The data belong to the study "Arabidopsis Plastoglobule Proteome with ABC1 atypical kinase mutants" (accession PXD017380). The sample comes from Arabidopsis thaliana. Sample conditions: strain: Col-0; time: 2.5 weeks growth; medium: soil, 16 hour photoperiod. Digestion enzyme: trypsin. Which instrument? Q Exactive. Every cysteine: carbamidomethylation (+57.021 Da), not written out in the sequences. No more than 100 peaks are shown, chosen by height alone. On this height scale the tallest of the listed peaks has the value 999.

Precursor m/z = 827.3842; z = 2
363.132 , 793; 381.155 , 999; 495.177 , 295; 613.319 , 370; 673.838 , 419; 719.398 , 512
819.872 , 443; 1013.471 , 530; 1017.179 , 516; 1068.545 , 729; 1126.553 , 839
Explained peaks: y9 (1013.471), y10 +L (1126.553), b3 +ENH (381.155)
Best match: ENHFLDDGAYM(+15.99)VVK
Confidence: low
Neutral mass: 1652.754 Da